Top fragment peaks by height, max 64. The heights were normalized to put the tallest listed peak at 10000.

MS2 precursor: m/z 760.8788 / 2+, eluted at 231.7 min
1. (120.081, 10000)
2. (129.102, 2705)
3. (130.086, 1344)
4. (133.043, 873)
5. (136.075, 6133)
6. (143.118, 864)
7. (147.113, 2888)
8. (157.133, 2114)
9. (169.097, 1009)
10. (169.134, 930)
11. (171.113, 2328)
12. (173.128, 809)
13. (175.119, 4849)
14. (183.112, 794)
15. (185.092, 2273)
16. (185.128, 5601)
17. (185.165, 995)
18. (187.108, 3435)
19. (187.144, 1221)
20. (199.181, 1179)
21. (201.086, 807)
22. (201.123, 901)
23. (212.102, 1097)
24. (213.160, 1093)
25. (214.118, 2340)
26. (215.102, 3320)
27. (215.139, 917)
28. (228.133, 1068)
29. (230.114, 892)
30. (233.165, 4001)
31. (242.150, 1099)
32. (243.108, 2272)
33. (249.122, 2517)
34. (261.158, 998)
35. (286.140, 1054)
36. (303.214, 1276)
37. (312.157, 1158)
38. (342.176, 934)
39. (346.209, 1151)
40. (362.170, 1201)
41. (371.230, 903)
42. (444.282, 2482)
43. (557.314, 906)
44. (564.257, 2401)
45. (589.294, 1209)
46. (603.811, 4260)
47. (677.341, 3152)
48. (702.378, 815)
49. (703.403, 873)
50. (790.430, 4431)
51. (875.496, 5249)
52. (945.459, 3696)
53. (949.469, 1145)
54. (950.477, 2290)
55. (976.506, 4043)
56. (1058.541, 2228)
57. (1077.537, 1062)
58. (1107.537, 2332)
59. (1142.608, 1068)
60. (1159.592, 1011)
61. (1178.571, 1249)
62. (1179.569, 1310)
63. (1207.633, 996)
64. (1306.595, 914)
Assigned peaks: Imm-F = 120.081 | y1-H2O = 129.102 | y1-NH3 = 130.086 | y1 = 147.113 | a2 = 187.108 | b2 = 215.102 | y3 = 346.209 | b3 = 362.170 | y5 = 589.294 | y6 = 702.378 | y8 = 945.459 | y9 = 1058.541 | y10 = 1159.592
Candidates, best first: {"DVFTLDQLNEAQK": 0.90}
Elemental formula: C66H105N17O24
Mass error: -5.8 ppm
Intensity explained: 26%
Backbone bonds with an ion: 8 of 12
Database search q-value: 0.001
Protein: AAA+ ATPase domain-containing protein (TRIADDRAFT_56463, B3RY76)
Location: 1411-1423
Neutral mass: 1519.743 Da

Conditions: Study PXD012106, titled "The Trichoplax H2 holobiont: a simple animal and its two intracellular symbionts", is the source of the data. The analysed material came from Trichoplax sp. H2. The sample: material: whole animals. Proteolytic enzyme: trypsin. Acquired on Q Exactive with HCD.